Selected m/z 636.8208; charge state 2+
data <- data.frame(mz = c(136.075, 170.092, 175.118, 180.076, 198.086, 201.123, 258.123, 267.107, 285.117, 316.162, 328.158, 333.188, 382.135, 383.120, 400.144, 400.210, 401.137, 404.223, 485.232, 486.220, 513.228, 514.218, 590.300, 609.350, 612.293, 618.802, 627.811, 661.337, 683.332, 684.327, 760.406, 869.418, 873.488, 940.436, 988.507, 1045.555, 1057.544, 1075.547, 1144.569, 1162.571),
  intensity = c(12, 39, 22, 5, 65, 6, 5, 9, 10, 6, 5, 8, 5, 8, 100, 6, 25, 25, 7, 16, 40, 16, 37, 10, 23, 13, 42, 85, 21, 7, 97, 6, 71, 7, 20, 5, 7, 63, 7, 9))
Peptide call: QS[Dehydrated]SDIVAWASAR
How sure: 85%
Mods: dehydration on S2
Chemical formula: C55H85N17O18
Monoisotopic mass: 1271.6258 Da
Bond coverage: 10 of 11
Source protein: Protein disulfide-isomerase A6 homolog (pdi-6, Q11067)
Protein's organism: Caenorhabditis elegans
Explained peaks:
- a2, 170.092
- y1, 175.118
- b2-H2O, 180.076
- b2, 198.086
- int. AW, 258.123
- b3-H2O, 267.107
- b3, 285.117
- y3-NH3, 316.162
- y3, 333.188
- b4-H2O, 382.135
- b4-NH3, 383.120
- b4, 400.144
- y4, 404.223
- a5, 485.232
- b5, 513.228
- y5, 590.300
- b6, 612.293
- parent-H2O²⁺, 627.811
- y6, 661.337
- b7, 683.332
- y7, 760.406
- b8, 869.418
- y8, 873.488
- y9, 988.507
- y10-H2O, 1057.544
- y10, 1075.547
- y11, 1144.569

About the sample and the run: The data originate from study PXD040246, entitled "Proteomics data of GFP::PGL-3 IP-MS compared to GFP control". Source organism: Caenorhabditis elegans. Experimental condition: material: embryos; treatment: heat stress (26 °C); extract: GFP-Trap immunoprecipitation. Digestion protease: trypsin. Instrument = Orbitrap Exploris 480; fragmentation = HCD.